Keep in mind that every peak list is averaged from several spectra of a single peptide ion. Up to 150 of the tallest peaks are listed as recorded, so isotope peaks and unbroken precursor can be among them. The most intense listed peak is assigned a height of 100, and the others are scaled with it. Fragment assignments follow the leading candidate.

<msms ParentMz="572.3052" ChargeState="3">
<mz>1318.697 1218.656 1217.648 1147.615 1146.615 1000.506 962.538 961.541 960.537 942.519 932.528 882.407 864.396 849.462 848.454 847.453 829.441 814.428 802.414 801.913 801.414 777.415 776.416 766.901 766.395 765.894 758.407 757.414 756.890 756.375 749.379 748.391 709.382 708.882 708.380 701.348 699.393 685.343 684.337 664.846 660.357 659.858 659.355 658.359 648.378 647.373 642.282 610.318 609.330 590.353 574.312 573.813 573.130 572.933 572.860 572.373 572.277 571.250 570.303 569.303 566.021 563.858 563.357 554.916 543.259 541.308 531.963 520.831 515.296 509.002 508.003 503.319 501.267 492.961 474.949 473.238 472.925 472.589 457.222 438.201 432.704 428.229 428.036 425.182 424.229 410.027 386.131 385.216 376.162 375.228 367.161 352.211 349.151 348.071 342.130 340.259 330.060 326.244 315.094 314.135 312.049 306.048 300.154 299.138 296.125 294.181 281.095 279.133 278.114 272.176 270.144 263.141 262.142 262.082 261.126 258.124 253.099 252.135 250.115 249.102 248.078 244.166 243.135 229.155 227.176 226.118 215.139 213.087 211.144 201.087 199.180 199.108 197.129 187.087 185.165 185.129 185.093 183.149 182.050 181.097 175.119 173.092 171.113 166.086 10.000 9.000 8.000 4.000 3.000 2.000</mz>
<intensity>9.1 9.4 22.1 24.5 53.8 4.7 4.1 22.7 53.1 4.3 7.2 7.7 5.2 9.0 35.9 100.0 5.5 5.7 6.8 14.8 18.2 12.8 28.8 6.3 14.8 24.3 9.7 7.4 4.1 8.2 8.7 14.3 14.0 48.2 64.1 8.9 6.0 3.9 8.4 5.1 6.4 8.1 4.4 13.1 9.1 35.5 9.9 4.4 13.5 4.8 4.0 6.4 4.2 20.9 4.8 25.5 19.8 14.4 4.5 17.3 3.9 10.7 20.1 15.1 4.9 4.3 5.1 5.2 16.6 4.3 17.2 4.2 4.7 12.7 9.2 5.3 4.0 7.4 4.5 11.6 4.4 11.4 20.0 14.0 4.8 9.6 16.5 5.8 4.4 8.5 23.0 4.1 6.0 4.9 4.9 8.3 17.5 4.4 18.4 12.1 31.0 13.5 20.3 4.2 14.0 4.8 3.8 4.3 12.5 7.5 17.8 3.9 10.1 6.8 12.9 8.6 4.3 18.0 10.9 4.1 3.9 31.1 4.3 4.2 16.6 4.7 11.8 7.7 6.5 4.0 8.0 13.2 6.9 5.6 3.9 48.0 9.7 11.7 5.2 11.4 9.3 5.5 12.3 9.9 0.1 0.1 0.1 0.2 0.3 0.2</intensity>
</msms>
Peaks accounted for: y2 262.142, y3 375.228, y4 503.319, y5 590.353, y6 647.373, y7 776.416, y8 847.453, y8^2 424.229, y9 960.537, y10 1146.615, y11 1217.648, y11^2 609.330, y12 1318.697, y12^2 659.858, y13^2 708.380, y13^3 472.589, y14^2 765.894, y15^2 801.414, b2 185.129, b3 300.154, y7-H2O 758.407, y8-H2O 829.441, y9-H2O 942.519, y14-H2O^2 756.890, PT-CO internal 171.113, TA internal 173.092, PT-H2O internal 181.097, DP-CO internal 185.093, PT internal 199.108, AE internal 201.087, DP internal 213.087, PTA-H2O internal 252.135, AW internal 258.124, PTA internal 270.144, DPT-H2O internal 296.125, DPT internal 314.135, PTAWI internal 569.303, y2 iso1 263.141, y13^3 iso1 472.925, PTAWI internal iso1 570.303, y6 iso1 648.378, y12^2 iso1 660.357, y13^2 iso1 708.882, y13^2 iso2 709.382, y14^2 iso1 766.395, y14^2 iso2 766.901, y7 iso1 777.415, y15^2 iso1 801.913, y15^2 iso2 802.414, y8 iso1 848.454, y8 iso2 849.462, y9 iso1 961.541, y9 iso2 962.538, y10 iso1 1147.615, y11 iso1 1218.656
Assignment: IADPTAWIAEGSKLDK
ID confidence: high
Other candidates: none
Modifications: none | Formula: C77H123N19O25 | Share of listed intensity explained: 54% | Bond coverage: 14 of 15 | Protein match: Exoribonuclease 2 (rnb, P30850) | Protein's organism: Escherichia coli | Order taken from the database: D15-K16

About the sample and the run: The specimen is from Escherichia coli. These are HCD spectra.